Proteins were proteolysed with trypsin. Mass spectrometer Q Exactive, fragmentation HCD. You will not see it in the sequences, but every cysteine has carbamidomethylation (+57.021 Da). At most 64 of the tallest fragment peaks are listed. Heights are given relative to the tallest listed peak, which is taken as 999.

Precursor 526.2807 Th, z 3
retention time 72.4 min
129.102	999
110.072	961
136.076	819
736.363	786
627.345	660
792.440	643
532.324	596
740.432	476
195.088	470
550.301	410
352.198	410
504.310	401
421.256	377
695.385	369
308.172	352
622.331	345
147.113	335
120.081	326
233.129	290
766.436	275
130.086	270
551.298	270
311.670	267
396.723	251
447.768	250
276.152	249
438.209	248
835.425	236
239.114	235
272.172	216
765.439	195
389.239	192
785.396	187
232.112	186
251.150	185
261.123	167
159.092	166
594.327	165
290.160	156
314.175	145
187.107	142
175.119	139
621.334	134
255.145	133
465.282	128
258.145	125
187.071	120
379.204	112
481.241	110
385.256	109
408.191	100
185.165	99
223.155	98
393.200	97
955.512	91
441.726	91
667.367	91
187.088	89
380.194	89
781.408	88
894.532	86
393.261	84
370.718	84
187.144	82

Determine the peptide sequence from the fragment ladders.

The neutral mass calculated from the precursor m/z 526.2807 and charge 3+ is 1575.820 Da.

We read the y series from the C-terminus, starting from water plus a proton (19.018):
y1 175.119: +156.101 = R
y2 272.172: +97.053 = P
y3 385.256: +113.084 = L/I
y4 532.324: +147.068 = F
y5 695.385: +163.061 = Y
y6 792.440: +97.055 = P
y7 955.512: +163.072 = Y
Delta (MH+ - last y): 621.32 = a gap that this step does not resolve

For the b series, read from the N-terminus and start from a proton (1.007):
b ion 438.209: +437.202 = a gap that this step does not resolve
b ion 551.298: +113.089 = L/I
b ion 622.331: +71.033 = A
b ion 785.396: +163.065 = Y

So far the sequence reads (437.202 Da)LAYPYFLPR, with masses in place of the unread parts. Any L could be I.

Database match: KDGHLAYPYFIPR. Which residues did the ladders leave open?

KDGH weighs 437.202, for the gap of 437.202.
Whole peptide: calculated 1575.820 Da, measured 1575.820.

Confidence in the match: very strong, 99%
Identified fragments:
175.12	y1
272.17	y2
385.26	y3
532.32	y4
695.39	y5
792.44	y6
396.72	y6++
955.51	y7
438.21	b4
551.30	b5
276.15	b5++
622.33	b6
311.67	b6++
785.40	b7
393.20	b7++
441.73	b8++
255.15	y2-NH3
308.17	int. GHL
408.19	int. PYF
110.07	immonium H
120.08	immonium F
136.08	immonium Y